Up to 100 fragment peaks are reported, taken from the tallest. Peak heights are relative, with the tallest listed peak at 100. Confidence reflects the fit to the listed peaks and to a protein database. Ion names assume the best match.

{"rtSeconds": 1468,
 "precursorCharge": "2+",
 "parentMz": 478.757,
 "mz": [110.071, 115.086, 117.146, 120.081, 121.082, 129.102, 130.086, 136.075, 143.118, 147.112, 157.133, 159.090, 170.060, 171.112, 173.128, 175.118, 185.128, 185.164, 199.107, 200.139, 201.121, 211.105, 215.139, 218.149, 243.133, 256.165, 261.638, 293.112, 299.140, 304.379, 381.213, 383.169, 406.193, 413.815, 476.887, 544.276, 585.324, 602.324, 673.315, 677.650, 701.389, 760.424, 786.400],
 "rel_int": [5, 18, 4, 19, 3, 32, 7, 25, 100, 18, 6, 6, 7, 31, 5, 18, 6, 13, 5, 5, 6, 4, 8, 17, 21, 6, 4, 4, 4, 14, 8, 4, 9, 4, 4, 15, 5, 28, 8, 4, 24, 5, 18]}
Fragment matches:
ion	m/z
y1	147.11
y2	218.15
y3	381.21
y4	544.28
y5	673.32
y6	786.40
b2	171.11
y1-H2O	129.10
y1-NH3	130.09
y2-H2O	200.14
y2-NH3	201.12
a2	143.12
int. LE-CO	215.14
int. LE	243.13
int. EY	293.11
int. LEY	406.19
imm(Y)	136.08
What it could be:
1. AVLEYYAK	near certain
PTMs: none | Elemental formula: C46H69N9O13 | Intensity explained: 60% | Cleavages seen: 6 of 7 | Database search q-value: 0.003

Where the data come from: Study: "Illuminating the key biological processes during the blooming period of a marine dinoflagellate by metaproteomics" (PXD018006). Derived from Prorocentrum donghaiense. Proteins were proteolysed with trypsin. These are HCD spectra acquired on Q Exactive HF.